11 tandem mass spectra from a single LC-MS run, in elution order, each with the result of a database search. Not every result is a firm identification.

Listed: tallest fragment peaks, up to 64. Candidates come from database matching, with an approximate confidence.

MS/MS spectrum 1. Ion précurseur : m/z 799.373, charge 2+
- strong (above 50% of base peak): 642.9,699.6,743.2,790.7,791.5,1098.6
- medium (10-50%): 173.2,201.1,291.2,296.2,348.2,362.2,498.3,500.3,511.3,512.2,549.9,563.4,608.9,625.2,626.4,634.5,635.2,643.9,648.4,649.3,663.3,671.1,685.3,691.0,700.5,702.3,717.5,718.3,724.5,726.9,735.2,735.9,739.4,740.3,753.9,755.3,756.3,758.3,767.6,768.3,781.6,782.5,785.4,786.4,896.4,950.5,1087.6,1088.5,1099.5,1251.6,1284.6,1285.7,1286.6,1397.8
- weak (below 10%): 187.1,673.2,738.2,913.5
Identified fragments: 173.2 a2, 201.1 b2, 291.2 y3, 296.2 b3-H2O, 348.2 y4, 500.3 b5, 511.3 y5, 549.9 y10(2+), 642.9 y12(2+), 648.4 y6, 649.3 y6 iso1, 685.3 b7, 699.6 y13(2+), 743.2 y14(2+), 785.4 y7, 786.4 y7 iso1, 790.7 parent-H2O(2+), 896.4 y8-NH3, 913.5 y8, 950.5 b9, 1087.6 b10, 1088.5 b10 iso1, 1098.6 y10, 1099.5 y10 iso1, 1284.6 y12, 1285.7 y12 iso1, 1397.8 y13
First choice: LSIGEGQQHHM(diox)GGSK
Estimated confidence: 0.90
Competing matches: none
Calculated mass: 1596.7315 Da | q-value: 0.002 | Neutral mass: 1596.731 Da

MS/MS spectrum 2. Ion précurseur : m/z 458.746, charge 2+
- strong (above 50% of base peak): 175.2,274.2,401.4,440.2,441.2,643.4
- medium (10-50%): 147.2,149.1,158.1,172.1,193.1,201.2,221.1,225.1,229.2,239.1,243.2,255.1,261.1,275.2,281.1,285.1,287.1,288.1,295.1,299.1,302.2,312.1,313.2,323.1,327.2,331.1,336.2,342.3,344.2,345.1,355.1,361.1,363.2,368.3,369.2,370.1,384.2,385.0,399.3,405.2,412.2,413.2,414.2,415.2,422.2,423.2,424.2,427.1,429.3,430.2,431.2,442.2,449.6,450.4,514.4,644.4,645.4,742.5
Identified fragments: 175.2 y1, 255.1 b2-NH3, 274.2 y2, 368.3 b3-NH3, 401.4 y6(2+), 514.4 b4, 643.4 b5, 644.4 b5 iso1, 645.4 y5, 742.5 b6
First choice: DRLEEVR
Estimated confidence: 0.75
Competing matches: none of these, 0.25
Neutral mass: 915.477 Da

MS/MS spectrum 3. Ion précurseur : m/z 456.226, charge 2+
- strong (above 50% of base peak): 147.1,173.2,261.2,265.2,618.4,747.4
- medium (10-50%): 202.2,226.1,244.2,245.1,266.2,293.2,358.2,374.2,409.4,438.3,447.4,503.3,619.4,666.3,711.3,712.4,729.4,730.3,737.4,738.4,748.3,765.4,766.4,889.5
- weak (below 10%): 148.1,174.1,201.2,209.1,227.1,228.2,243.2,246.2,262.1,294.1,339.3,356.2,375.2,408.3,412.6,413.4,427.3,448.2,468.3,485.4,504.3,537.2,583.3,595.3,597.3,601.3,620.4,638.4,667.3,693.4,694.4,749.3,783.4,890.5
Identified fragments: 147.1 y1, 173.2 a2, 201.2 b2, 228.2 y2-H2O, 356.2 y6(2+), 427.3 b4-NH3, 447.4 parent-H2O(2+), 468.3 y4, 595.3 b5, 597.3 y5, 638.4 a6, 666.3 b6, 667.3 b6 iso1, 693.4 y6-H2O, 711.3 y6, 712.4 y6 iso1, 747.4 b7-H2O, 765.4 b7, 766.4 b7 iso1
First choice: SLNEEAVK plus a sodium ion in place of a proton (+21.982 Da), site not determined
Estimated confidence: 0.90
Competing matches: none
Neutral mass: 910.437 Da

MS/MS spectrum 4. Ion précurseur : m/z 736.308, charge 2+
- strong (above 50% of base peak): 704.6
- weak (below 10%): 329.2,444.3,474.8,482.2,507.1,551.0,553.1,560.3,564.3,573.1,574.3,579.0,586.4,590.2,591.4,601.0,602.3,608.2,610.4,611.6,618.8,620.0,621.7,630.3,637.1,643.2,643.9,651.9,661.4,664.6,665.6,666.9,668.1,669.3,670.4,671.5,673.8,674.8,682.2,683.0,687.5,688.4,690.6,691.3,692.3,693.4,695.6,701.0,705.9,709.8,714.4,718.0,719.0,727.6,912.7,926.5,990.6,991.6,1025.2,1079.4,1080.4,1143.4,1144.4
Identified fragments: 329.2 y3, 482.2 b5, 990.6 y10, 991.6 y10 iso1, 1143.4 b12, 1144.4 b12 iso1
First choice: GETGDVGM(ox)TGAEGPR + a sodium ion in place of a proton (+21.982 Da) (site open)
Estimated confidence: 0.40
Competing matches: none of these, 0.60
Neutral mass: 1470.601 Da

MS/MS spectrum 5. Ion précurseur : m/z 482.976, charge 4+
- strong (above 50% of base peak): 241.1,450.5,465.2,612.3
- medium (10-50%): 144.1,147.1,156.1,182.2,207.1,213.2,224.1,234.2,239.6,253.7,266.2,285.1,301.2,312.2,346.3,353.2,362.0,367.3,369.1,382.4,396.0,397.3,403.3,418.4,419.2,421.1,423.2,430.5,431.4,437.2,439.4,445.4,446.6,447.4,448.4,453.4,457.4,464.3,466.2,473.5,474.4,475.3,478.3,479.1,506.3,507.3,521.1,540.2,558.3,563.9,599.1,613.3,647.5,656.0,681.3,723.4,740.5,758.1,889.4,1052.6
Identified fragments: 147.1 y1, 213.2 a2, 234.2 y2, 241.1 b2, 253.7 b5(2+), 312.2 b3, 367.3 b7(2+), 369.1 b4, 396.0 b8(2+), 439.4 y8(2+), 445.4 b9(2+), 506.3 b5, 507.3 b5 iso1, 521.1 y9(2+) or y14(3+), 540.2 y15(3+), 563.9 y16(3+), 599.1 y11(2+), 612.3 y6, 613.3 y6 iso1, 656.0 y12(2+), 723.4 y7-NH3, 740.5 y7, 758.1 b15-H2O(2+), 889.4 b9, 1052.6 b10
First choice: CHAGHLNGVYHQGGTYSK
Estimated confidence: 0.90
Competing matches: none
Neutral mass: 1927.875 Da

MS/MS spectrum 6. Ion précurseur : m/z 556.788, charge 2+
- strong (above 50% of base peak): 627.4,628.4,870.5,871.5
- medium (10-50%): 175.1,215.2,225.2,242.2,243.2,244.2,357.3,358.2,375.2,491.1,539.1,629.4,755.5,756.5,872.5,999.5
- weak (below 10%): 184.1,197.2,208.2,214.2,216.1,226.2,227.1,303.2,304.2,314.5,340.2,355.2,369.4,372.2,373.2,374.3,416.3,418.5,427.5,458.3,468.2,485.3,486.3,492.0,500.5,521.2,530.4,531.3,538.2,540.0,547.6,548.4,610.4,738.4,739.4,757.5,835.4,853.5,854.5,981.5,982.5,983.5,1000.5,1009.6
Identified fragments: 175.1 y1, 214.2 a2, 225.2 b2-NH3, 242.2 b2, 303.2 y2, 340.2 b3-NH3, 357.3 b3, 416.3 y3, 468.2 b4-NH3, 485.3 b4, 610.4 y5-H2O, 628.4 y5, 629.4 y5 iso1, 738.4 y6-H2O, 756.5 y6, 757.5 y6 iso1, 853.5 y7-H2O, 871.5 y7, 872.5 y7 iso1, 981.5 y8-H2O, 982.5 y8-NH3, 983.5 y8-NH3 iso1, 999.5 y8, 1000.5 y8 iso1
First choice: LQDQPN(deam)IQR
Estimated confidence: 0.50
Competing matches: LQDQ(deam)PNIQR, 0.40; LQDQPNIQ(deam)R, 0.05
Neutral mass: 1111.561 Da

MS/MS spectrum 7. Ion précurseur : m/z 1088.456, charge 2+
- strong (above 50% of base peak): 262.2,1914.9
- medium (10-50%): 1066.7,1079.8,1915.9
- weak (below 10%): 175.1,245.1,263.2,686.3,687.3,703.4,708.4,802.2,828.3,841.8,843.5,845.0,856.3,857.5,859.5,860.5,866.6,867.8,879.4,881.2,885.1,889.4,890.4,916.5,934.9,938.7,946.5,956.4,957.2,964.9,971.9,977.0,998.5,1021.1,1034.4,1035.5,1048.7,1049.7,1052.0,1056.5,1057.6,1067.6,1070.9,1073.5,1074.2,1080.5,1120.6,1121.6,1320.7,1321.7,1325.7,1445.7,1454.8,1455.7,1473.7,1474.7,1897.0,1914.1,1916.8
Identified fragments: 175.1 y1, 262.2 y2, 703.4 y7, 828.3 a6, 856.3 b6, 859.5 y9, 956.4 y18(2+), 1056.5 b8, 1057.6 b8 iso1, 1079.8 parent-H2O(2+), 1120.6 y12, 1121.6 y12 iso1, 1320.7 y14, 1321.7 y14 iso1, 1445.7 a13, 1473.7 b13, 1474.7 b13 iso1, 1914.9 b18, 1915.9 b18 iso1
First choice: YTYNYEAESSSGVPGTADSR + a sodium ion in place of a proton (+21.982 Da) (site open)
Estimated confidence: 0.40
Competing matches: none of these, 0.60
Neutral mass: 2174.897 Da

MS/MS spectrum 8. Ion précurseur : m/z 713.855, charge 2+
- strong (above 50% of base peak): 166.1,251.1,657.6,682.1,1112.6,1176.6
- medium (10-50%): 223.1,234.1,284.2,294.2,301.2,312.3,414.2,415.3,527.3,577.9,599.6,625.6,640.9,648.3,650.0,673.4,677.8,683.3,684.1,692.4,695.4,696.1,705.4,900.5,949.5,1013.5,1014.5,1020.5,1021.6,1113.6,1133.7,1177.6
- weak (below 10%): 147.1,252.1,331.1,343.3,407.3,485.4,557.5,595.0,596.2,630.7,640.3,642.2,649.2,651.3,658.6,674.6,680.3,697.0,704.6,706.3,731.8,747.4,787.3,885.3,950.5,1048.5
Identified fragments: 147.1 y1, 223.1 a2, 251.1 b2, 294.2 y2, 407.3 y3, 414.2 b3, 415.3 b3 iso1, 527.3 b4, 640.3 b5, 640.9 b10(2+), 657.6 y10(2+), 673.4 y5, 787.3 y6, 900.5 y7, 1013.5 y8, 1014.5 y8 iso1, 1020.5 b8, 1021.6 b8 iso1, 1133.7 b9, 1176.6 y9, 1177.6 y9 iso1
First choice: IHYLLNEDIM(ox)K with a sodium ion in place of a proton (+21.982 Da) (unlocalised)
Estimated confidence: 0.90
Competing matches: none
Neutral mass: 1425.695 Da

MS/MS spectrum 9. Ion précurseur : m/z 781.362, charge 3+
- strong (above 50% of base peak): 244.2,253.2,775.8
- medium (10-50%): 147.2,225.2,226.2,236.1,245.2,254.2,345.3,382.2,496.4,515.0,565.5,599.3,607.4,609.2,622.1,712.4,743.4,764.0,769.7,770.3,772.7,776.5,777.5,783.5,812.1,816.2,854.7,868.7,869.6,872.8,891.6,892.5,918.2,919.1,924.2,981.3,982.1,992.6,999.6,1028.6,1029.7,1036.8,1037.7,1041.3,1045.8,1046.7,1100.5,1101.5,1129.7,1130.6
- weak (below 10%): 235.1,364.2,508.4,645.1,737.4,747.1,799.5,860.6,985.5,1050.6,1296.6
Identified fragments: 147.2 y1, 225.2 a2, 226.2 y2-H2O, 235.1 b2-H2O, 244.2 y2, 253.2 b2, 345.3 y3, 364.2 b3-H2O, 382.2 b3, 496.4 b4 or y13(3+), 508.4 y4, 515.0 y9(2+), 565.5 y10(2+), 599.3 b5, 607.4 y5, 622.1 y11(2+), 712.4 b6, 772.7 y14(2+), 775.8 parent-H2O(3+), 777.5 y7, 783.5 b14(2+), 799.5 b7, 812.1 b15(2+), 816.2 y15(2+), 868.7 b16(2+), 872.8 y16(2+), 891.6 y8, 892.5 y8 iso1, 918.2 b17(2+), 924.2 y17(2+), 981.3 y18(2+), 985.5 b9, 999.6 b18(2+), 1028.6 y9, 1029.7 y9 iso1, 1045.8 y19(2+), 1100.5 b10, 1101.5 b10 iso1, 1129.7 y10, 1130.6 y10 iso1, 1296.6 b12-H2O
First choice: DHENCISGEDITHNGIVYTPK
Estimated confidence: 0.90
Competing matches: none
Neutral mass: 2341.064 Da

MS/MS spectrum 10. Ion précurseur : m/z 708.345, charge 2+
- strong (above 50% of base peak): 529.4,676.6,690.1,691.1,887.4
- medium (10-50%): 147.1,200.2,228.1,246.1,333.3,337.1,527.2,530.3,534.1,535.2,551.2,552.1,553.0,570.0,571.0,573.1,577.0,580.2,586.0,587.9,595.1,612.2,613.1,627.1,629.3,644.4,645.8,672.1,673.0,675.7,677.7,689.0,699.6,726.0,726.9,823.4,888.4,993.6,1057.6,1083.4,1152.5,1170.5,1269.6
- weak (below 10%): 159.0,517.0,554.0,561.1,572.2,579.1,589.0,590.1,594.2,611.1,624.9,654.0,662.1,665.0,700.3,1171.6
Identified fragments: -
First choice: no peptide assigned
Neutral mass: 1414.675 Da

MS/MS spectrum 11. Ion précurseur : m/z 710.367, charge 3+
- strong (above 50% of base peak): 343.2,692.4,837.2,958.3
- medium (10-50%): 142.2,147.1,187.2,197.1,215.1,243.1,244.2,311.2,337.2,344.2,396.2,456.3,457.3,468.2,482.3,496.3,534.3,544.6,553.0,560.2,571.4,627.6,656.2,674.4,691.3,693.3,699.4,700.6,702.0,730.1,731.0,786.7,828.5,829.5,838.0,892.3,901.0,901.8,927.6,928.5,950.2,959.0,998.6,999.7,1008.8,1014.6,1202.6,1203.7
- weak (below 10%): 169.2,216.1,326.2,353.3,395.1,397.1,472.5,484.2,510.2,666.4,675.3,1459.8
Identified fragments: -
First choice: no peptide assigned
Neutral mass: 2128.079 Da

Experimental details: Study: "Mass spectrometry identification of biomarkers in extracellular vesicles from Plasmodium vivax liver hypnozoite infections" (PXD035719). Sample conditions: material: plasma extracellular vesicles. Enzyme used for proteolysis: trypsin. MS instrument: Orbitrap Fusion Lumos | fragmentation: HCD. Expect fragment mass errors of up to 0.5 m/z.